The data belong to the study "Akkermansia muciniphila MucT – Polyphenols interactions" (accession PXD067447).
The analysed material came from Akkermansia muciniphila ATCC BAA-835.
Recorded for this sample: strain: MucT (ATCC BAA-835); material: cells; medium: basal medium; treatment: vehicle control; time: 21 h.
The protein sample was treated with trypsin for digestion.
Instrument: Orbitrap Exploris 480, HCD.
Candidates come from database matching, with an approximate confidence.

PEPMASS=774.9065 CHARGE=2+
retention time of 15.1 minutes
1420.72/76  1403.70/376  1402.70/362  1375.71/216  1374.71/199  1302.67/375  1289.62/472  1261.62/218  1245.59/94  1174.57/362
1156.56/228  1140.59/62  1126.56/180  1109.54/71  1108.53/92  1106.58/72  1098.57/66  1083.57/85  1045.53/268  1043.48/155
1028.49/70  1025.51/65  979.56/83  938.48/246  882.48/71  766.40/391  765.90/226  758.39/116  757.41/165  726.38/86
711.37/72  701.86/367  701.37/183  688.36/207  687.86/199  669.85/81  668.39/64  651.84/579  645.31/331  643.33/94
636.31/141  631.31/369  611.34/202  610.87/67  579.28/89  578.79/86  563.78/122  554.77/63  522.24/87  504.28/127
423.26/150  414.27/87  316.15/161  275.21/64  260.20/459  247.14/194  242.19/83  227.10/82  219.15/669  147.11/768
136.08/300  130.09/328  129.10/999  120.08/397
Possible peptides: {"FVKEYRDSTYLK": "almost certain"}
Modifications: none; Formula: C72H109N17O21; Calculated monoisotopic mass: 1547.7984 Da; Cleavages seen: 10 of 11; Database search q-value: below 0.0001; Organism: Akkermansia muciniphila
Peak annotations:
147.11	y1
260.20	y2
423.26	y3
611.34	y5
882.48	y7
1045.53	y8
1174.57	y9
1302.67	y10
651.84	y10^2
701.37	y11^2
247.14	b2
504.28	b4
938.48	b7
1025.51	b8
1126.56	b9
563.78	b9^2
1289.62	b10
645.31	b10^2
1402.70	b11
701.86	b11^2
129.10	y1-H2O
130.09	y1-NH3
242.19	y2-H2O
1156.56	y9-H2O
578.79	y9-H2O^2
579.28	y9-NH3^2
643.33	y10-NH3^2
554.77	b9-H2O^2
636.31	b10-H2O^2
219.15	a2
1261.62	a10
1374.71	a11
765.90	p-H2O^2
766.40	p-NH3^2
120.08	Imm-F
136.08	Imm-Y
1375.71	a11 iso1
1403.70	b11 iso1